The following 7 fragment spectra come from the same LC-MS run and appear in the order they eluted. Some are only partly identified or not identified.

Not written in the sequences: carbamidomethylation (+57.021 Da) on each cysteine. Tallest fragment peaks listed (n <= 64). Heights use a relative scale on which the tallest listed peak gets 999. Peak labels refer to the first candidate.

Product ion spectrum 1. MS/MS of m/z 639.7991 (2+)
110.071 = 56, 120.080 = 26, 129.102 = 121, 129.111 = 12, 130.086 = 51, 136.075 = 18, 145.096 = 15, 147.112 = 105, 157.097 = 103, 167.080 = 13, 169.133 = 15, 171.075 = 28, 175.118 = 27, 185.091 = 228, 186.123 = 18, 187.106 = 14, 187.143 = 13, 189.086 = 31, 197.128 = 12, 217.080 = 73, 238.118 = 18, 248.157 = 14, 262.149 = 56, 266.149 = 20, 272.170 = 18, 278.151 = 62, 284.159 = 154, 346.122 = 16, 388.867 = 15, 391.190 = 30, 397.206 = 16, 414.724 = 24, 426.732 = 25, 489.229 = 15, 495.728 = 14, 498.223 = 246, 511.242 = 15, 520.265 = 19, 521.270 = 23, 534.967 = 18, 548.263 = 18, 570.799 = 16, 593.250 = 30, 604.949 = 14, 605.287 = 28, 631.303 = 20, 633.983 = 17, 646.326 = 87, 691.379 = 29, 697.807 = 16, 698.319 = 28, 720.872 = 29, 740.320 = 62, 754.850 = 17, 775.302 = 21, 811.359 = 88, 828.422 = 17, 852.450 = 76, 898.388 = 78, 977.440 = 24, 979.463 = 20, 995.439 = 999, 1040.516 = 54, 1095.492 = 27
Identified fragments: 995.439 [y9], 498.223 [y9 2+], 185.091 [b2], 284.159 [b3], 157.097 [a2], 811.359 [y7], 898.388 [y8], 217.080 [internal-Q(deam)S], 740.320 [y6], 262.149 [y2], 189.086 [internal-Q(deam)S-CO], 593.250 [y5], 391.190 [y3], 175.118 [y1], 120.080 [F immonium], 977.440 [y9-H2O], 521.270 [b6-H2O], 266.149 [b3-H2O], 169.133 [internal-PV-CO], 167.080 [b2-H2O], 197.128 [internal-PV]
Peptide call: SPVPSAFSDQ(deam)SR
Probability: 99%
Next best: n/a
Theoretical neutral mass: 1277.5888 Da
Cleavages seen: 9 of 11

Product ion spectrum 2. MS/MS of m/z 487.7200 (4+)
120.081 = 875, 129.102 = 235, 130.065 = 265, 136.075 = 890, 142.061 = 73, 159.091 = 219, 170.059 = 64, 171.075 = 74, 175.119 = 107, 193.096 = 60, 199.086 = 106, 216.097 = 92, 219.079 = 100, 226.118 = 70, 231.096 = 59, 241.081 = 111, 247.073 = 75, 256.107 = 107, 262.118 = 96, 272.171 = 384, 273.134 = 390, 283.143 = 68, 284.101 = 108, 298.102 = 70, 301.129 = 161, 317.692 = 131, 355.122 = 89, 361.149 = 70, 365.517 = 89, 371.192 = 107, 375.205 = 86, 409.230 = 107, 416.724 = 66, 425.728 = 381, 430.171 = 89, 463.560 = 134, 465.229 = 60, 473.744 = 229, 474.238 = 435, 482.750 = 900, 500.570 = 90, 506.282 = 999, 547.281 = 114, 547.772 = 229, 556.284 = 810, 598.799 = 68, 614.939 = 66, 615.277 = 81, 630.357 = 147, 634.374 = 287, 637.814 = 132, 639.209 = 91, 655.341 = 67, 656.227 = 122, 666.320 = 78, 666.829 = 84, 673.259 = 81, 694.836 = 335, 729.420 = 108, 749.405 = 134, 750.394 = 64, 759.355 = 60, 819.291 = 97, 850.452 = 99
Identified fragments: 506.282 [y4], 482.750 [y8 2+], 136.075 [Y immonium], 120.081 [F immonium], 556.284 [y9 2+], 474.238 [y8-NH3 2+], 273.134 [a2], 272.171 [y2], 425.728 [y7 2+], 694.836 [y12 2+], 634.374 [y5], 547.772 [y9-NH3 2+], 473.744 [y8-H2O 2+], 159.091 [W immonium], 301.129 [b2], 749.405 [y6], 463.560 [y12 3+], 637.814 [y10 2+], 317.692 [y5 2+], 656.227 [b6-NH3], 547.281 [y9-H2O 2+], 284.101 [b2-NH3], 175.119 [y1], 409.230 [y3], 371.192 [y9 3+], 850.452 [y7], 819.291 [b7-NH3], 262.118 [internal-FN], 216.097 [internal-NT], 430.171 [b3], 375.205 [y6 2+], 673.259 [b6], 666.320 [y11 2+], 416.724 [y7-H2O 2+], 759.355 [y13 2+]
Peptide call: NWEEGGYFNTDKPHPR at M+1
Probability: 85%
Next best: n/a
Theoretical neutral mass: 1945.8707 Da
Cleavages seen: 14 of 15

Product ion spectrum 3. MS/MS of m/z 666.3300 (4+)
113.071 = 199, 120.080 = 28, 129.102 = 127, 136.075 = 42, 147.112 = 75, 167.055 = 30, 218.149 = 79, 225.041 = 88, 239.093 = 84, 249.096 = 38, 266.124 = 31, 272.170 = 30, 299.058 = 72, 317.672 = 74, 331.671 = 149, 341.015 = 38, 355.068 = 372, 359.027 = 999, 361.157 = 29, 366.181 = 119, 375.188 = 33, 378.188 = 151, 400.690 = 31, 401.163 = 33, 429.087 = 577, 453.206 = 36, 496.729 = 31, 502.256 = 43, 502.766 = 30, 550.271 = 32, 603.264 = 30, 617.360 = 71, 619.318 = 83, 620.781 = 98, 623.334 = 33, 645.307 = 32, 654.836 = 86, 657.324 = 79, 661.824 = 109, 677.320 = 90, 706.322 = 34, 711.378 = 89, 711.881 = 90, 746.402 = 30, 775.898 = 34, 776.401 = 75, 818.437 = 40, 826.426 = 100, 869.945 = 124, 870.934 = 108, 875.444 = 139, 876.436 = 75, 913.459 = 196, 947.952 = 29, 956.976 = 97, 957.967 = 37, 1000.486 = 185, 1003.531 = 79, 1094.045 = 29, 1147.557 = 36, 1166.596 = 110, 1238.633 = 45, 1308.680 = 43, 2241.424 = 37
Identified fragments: 913.459 [y17 2+], 1000.486 [y19 2+], 875.444 [y8], 129.102 [y1-H2O], 869.945 [y16 2+], 1166.596 [y10], 661.824 [precursor-H2O 4+], 826.426 [y15 2+], 956.976 [y18 2+], 711.881 [y13 2+ iso1], 711.378 [y13 2+], 654.836 [y12 2+], 619.318 [y11 2+], 218.149 [y2], 1003.531 [y9], 147.112 [y1], 617.360 [y6], 1308.680 [y12], 136.075 [Y immonium], 706.322 [b20 3+], 775.898 [y14 2+], 645.307 [b6-H2O], 746.402 [y7], 361.157 [b3-H2O], 947.952 [y18-H2O 2+]
Peptide call: (ac)-AQHVGQSSSSTELAAYKEEANTIAK
Probability: 99%
Next best: n/a
Theoretical neutral mass: 2661.2882 Da
Cleavages seen: 17 of 24

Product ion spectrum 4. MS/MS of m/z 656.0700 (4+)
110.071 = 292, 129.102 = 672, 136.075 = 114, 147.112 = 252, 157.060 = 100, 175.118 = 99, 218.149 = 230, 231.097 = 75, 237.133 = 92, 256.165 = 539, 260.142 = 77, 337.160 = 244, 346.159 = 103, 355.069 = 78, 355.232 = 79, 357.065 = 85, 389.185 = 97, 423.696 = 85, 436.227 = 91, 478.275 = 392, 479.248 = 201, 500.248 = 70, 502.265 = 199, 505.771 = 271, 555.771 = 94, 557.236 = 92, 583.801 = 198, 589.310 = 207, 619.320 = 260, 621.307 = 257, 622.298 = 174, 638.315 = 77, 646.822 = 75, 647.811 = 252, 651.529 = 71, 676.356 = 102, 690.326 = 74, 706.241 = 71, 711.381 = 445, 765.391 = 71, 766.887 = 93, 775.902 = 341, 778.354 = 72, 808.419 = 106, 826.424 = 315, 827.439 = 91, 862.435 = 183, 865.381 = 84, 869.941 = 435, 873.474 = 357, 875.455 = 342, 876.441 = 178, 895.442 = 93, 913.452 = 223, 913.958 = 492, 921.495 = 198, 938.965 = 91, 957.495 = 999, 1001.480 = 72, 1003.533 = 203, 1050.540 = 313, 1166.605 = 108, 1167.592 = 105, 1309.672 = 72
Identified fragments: 129.102 [y1-H2O], 256.165 [internal-LAA], 913.958 [y17 2+ iso1], 711.381 [y13 2+], 869.941 [y16 2+], 775.902 [y14 2+], 826.424 [y15 2+], 110.071 [H immonium], 619.320 [y11 2+], 621.307 [b6], 147.112 [y1], 337.160 [b3], 218.149 [y2], 913.452 [y17 2+], 1003.533 [y9], 583.801 [y10 2+], 136.075 [Y immonium], 1166.605 [y10], 346.159 [b7-NH3 2+], 389.185 [b8-H2O 2+], 237.133 [internal-HV], 436.227 [b4], 865.381 [b9-NH3], 638.315 [y18 3+], 231.097 [internal-TE], 690.326 [b7-H2O]
Peptide call: AQHVGQSSSSTELAAYKEEANTIAK at M+1
Probability: 50%
Next best: AQHVGQ(deam)SSSSTELAAYKEEANTIAK (prob. 40%)
The 1 Da shift has two readings: isotope or deamidation.

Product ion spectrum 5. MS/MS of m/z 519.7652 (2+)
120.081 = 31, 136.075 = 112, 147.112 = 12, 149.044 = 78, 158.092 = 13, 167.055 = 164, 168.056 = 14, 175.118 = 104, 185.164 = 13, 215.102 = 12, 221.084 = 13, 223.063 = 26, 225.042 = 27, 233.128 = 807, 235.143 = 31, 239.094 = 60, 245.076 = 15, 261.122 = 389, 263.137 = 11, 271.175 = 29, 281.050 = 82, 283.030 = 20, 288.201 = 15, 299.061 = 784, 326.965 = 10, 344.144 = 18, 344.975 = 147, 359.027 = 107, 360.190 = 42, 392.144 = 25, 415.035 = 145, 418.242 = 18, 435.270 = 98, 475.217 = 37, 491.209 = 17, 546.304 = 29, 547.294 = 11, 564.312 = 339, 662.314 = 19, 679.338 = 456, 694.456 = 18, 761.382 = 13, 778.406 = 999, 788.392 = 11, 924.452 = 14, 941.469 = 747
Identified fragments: 778.406 [y6], 233.128 [a2], 941.469 [y7], 679.338 [y5], 261.122 [b2], 564.312 [y4], 136.075 [Y immonium], 175.118 [y1], 435.270 [y3], 360.190 [b3], 475.217 [b4], 235.143 [internal-YV-CO], 120.081 [F immonium], 271.175 [y2-NH3], 546.304 [y4-H2O], 392.144 [internal-DEF], 662.314 [y5-NH3], 418.242 [y3-NH3], 344.144 [internal-VDE], 491.209 [internal-VDEF], 245.076 [internal-DE], 288.201 [y2], 158.092 [y1-NH3], 761.382 [y6-NH3], 215.102 [internal-VD], 263.137 [internal-YV]
Peptide call: PYVDEFLR
Probability: 99%
Next best: n/a
Theoretical neutral mass: 1037.5182 Da
Cleavages seen: 7 of 7

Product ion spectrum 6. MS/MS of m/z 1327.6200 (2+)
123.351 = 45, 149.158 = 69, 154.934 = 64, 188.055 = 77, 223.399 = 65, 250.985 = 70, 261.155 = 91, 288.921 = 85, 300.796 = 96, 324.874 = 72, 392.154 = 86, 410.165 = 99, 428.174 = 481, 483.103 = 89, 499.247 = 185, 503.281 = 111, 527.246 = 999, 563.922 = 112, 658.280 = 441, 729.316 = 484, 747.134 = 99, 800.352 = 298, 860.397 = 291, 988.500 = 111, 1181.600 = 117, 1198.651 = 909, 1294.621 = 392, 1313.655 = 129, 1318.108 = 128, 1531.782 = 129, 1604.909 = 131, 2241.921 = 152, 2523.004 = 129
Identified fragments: 527.246 [b5-H2O], 1198.651 [y10], 729.316 [b7-H2O], 428.174 [b4-H2O], 658.280 [b6-H2O], 800.352 [b8-H2O], 860.397 [y7], 1313.655 [y11], 1531.782 [y13], 1181.600 [y10-NH3], 988.500 [y8], 503.281 [y4], 261.155 [y2]
Peptide call: Q(deam)STQVMAASMSAFDPLKNQDEINK
Probability: 80%
Next best: QSTQ(deam)VMAASMSAFDPLKNQDEINK (prob. 5%)
Positional isomers that this scan does not fully resolve.

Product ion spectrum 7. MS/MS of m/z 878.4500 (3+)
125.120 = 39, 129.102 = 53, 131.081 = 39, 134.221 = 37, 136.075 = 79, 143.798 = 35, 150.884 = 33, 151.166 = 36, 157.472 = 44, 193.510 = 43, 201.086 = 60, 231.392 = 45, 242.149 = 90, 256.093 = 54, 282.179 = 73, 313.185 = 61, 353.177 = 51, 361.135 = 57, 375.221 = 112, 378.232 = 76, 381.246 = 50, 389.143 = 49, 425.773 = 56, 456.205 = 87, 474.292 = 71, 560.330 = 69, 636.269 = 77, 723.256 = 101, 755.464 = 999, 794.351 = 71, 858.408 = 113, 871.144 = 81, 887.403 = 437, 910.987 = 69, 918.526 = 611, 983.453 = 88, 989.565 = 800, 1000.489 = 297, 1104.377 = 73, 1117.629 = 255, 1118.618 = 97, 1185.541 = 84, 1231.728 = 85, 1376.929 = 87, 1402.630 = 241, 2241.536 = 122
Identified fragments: 755.464 [y7], 989.565 [y9], 918.526 [y8], 887.403 [b8], 1000.489 [b9], 1117.629 [y10], 1402.630 [b13], 375.221 [y3], 242.149 [internal-LQ], 983.453 [b9-NH3], 1185.541 [b11-NH3], 136.075 [Y immonium], 378.232 [y7 2+], 282.179 [internal-PAL], 474.292 [y4], 313.185 [internal-LQA], 201.086 [internal-AE], 129.102 [y1-H2O], 381.246 [internal-PALV]
Peptide call: KEEENASVIDSAELQAYPALVVEK at M+1
Probability: 90%
Next best: n/a
Theoretical neutral mass: 2631.3279 Da
Cleavages seen: 9 of 23

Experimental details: The biological source of the sample is Homo sapiens. Cleaved with trypsin. Acquired with HCD fragmentation.